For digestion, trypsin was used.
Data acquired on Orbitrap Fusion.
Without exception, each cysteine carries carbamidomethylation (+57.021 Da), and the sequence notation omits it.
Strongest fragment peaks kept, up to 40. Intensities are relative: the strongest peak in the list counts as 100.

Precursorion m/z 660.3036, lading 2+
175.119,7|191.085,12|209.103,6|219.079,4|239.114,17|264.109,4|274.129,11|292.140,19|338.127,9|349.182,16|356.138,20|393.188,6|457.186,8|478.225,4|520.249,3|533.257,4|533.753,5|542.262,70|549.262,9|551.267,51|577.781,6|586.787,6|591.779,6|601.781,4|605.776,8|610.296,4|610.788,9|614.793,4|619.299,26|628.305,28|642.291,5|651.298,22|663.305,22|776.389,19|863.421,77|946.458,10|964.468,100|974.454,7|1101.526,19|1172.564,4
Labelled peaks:
y1 +R 175.119
y3 +SS 349.182
y4 +E 478.225
y5 +A 549.262
y6 +N 663.305
y7 +L 776.389
y8 +S 863.421
y9 +T 964.468
y10 +H 1101.526
y10++ 551.267
y11 +A 1172.564
y11++ 586.787
b2 +M[Oxidation]A 219.079
b3 +H 356.138
b4 +T 457.186
y9-H2O 946.458
y10-H2O++ 542.262
y11-H2O++ 577.781
b3-CH4SO 292.140
b3-H2O 338.127
b4-CH4SO 393.188
a2 191.085
precursor-CH4SO++ 628.305
precursor-H2O++ 651.298
int. AH 209.103
int. HT 239.114
Proposed sequence: M[Oxidation]AHTSLNAESSR - 0.99
Chemical formula: C51H86N18O21S
Monoisotopic mass: 1318.5936 Da
Error: -0.7 ppm
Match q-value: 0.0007
Observed mass: 1318.593 Da
Order not shown by the fragments: none